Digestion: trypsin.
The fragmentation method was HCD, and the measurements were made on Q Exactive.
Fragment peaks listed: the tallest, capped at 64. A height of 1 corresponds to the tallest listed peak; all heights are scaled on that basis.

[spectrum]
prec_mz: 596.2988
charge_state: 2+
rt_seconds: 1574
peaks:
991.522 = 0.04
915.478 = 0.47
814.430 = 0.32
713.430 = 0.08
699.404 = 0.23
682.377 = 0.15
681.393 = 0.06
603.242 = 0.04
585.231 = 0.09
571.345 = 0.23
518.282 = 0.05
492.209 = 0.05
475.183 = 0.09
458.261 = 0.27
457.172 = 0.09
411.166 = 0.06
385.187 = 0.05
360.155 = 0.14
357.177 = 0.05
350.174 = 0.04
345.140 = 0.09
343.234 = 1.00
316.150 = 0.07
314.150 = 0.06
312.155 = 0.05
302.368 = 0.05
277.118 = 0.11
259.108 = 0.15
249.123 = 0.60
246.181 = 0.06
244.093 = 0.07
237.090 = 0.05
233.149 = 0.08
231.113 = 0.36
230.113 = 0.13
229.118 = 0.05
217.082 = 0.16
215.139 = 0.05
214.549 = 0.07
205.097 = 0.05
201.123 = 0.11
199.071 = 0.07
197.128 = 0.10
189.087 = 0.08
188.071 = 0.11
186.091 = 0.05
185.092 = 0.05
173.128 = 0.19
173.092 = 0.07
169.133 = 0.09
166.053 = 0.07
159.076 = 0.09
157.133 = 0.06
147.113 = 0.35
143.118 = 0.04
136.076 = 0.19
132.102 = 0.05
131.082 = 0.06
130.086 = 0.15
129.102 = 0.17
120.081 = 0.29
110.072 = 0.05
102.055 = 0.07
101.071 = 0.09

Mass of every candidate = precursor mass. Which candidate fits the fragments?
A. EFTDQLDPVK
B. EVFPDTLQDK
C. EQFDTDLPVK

Selected: A, EFTDQLDPVK. Ion matches (b and y): 9 for A, 2 for B and 4 for C.

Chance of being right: 0.99
Fragment ions: 101.071 = imm(Q); 102.055 = a1; 120.081 = imm(F); 129.102 = y1-H2O; 130.086 = y1-NH3; 147.113 = y1; 169.133 = int. PV-CO; 189.087 = int. TD-CO; 197.128 = int. PV; 199.071 = int. TD-H2O; 201.123 = int. LD-CO; 217.082 = int. TD; 229.118 = int. LD; 244.093 = int. DQ; 246.181 = y2; 249.123 = a2; 259.108 = b2-H2O; 277.118 = b2; 312.155 = int. DPV; 343.234 = y3; 345.140 = int. TDQ; 350.174 = a3; 357.177 = int. DQL; 360.155 = b3-H2O; 458.261 = y4; 475.183 = b4-H2O; 492.209 = int. FTDQ; 571.345 = y5; 603.242 = b5-H2O; 681.393 = y6-H2O; 682.377 = y6-NH3; 699.404 = y6; 814.430 = y7; 915.478 = y8